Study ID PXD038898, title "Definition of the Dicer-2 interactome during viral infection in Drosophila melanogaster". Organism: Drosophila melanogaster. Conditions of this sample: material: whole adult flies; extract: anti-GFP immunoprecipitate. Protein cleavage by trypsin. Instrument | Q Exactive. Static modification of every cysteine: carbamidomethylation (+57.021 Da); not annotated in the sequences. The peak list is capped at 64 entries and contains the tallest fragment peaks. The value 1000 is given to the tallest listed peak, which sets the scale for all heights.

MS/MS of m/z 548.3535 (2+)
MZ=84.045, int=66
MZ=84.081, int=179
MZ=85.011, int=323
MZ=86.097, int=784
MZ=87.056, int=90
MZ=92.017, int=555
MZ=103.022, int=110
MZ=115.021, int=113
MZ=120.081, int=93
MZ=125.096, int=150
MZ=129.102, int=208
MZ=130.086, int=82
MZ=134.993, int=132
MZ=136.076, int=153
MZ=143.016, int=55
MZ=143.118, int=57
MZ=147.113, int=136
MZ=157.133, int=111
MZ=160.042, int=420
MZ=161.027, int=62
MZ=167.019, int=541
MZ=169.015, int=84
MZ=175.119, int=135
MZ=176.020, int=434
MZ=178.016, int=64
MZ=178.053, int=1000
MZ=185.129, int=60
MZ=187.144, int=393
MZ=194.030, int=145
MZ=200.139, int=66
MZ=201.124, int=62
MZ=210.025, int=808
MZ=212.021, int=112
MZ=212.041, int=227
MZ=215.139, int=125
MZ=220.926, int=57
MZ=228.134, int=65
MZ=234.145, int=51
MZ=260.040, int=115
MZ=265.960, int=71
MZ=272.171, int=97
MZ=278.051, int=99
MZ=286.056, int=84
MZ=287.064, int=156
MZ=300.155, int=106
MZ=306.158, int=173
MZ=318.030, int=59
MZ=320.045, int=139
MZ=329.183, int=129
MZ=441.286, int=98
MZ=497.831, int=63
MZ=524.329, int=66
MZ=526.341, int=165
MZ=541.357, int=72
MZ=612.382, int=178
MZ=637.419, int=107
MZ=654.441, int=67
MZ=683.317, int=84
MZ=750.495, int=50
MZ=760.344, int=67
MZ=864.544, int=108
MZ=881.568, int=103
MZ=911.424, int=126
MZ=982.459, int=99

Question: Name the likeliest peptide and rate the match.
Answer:
  TLNILLRPR (0.99)

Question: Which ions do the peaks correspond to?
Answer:
86.10 → immonium L/I
87.06 → immonium N
175.12 → y1
187.14 → a2
215.14 → b2
272.17 → y2
329.18 → b3
441.29 → y7++
497.83 → y8++
524.33 → y4-NH3
541.36 → y4
637.42 → y5-NH3
654.44 → y5
750.50 → y6-NH3
864.54 → y7-NH3
881.57 → y7

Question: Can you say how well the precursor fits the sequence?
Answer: The m/z should be 548.3535 in theory, so the error is 0.0 ppm.